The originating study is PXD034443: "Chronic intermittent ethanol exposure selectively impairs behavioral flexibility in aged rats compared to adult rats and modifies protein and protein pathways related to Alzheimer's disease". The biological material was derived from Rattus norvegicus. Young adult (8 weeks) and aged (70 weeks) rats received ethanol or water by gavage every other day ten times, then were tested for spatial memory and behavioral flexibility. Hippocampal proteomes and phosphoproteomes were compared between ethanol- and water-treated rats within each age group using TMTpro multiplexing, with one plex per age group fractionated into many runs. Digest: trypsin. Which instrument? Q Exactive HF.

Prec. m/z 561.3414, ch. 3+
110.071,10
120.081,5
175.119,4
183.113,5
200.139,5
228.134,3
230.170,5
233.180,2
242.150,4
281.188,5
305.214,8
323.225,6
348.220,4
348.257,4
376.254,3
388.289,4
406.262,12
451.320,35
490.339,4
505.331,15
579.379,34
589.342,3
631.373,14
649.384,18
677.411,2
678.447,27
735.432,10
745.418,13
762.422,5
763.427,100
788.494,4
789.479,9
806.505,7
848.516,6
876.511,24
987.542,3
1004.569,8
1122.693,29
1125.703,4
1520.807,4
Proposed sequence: [TMTpro]-TVGSNIQVQK[TMTpro], probability 99%
Theoretical neutral mass: 1681.0020 Da; Matched intensity: 77%; Bonds covered: 8 of 9; Protein: Oligophrenin-1 (Ophn1, P0CAX5); Protein positions: 410-419; Precursor neutral mass: 1681.002 Da; Stretches of unproven order: G3-S4
Identified fragments:
110.071,10 "?"
120.081,5 "?"
175.119,4 "?"
183.113,5 "?"
200.139,5 "int NI-CO"
228.134,3 "int NI"
230.170,5 "?"
233.180,2 "?"
242.150,4 "int IQ"
281.188,5 "?"
305.214,8 "whole tag"
323.225,6 "?"
348.220,4 "?"
348.257,4 "?"
376.254,3 "?"
388.289,4 "?"
406.262,12 "b1"
451.320,35 "y1"
490.339,4 "?"
505.331,15 "b2"
579.379,34 "y2"
589.342,3 "y8^2"
631.373,14 "b4-H2O"
649.384,18 "b4"
677.411,2 "?"
678.447,27 "y3"
735.432,10 "a5"
745.418,13 "b5-H2O"
762.422,5 "?"
763.427,100 "b5"
788.494,4 "y4-H2O"
789.479,9 "y4-NH3"
806.505,7 "y4"
848.516,6 "a6"
876.511,24 "b6"
987.542,3 "b7-NH3"
1004.569,8 "b7"
1122.693,29 "?"
1125.703,4 "?"
1520.807,4 "?"